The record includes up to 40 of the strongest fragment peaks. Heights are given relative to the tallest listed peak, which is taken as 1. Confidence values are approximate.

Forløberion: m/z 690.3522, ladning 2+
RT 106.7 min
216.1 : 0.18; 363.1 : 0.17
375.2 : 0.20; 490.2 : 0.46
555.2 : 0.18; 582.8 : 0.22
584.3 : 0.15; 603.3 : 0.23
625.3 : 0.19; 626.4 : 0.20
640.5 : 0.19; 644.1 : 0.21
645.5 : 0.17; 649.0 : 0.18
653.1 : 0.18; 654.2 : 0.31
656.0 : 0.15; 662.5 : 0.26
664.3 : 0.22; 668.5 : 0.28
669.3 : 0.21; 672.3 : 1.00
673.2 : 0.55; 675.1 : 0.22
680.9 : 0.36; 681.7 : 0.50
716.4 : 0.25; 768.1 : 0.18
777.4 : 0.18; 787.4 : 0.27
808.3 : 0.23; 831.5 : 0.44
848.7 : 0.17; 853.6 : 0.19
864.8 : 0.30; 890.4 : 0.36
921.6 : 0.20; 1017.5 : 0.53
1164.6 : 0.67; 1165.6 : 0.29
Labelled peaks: 375.2 (y3); 490.2 (y4); 603.3 (y5); 716.4 (y6); 831.5 (y7); 1017.5 (y8); 1164.6 (y9); 582.8 (y9²⁺); 216.1 (b2); 363.1 (b3); 664.3 (b5); 777.4 (b6); 890.4 (b7); 681.7 (precursor-H2O²⁺); 1165.6 (y9 isotope)
Proposed peptide: SQFWDLIDSIR, very strong, 99%
Mods: none
Chemical formula: C63H94N16O19
Calculated monoisotopic mass: 1378.6881 Da
Precursor error: +1.3 ppm
Explained intensity: 43%
Protein: Ribosome-associated ATPase (rbbA, P37624)
Species: Escherichia coli
Measured neutral mass: 1378.690 Da

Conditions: In terms of species, the sample is from Escherichia coli. The protease here was trypsin. MS2 fragmentation method: CID. Low-resolution MS/MS; allow 0.5 m/z on fragment masses.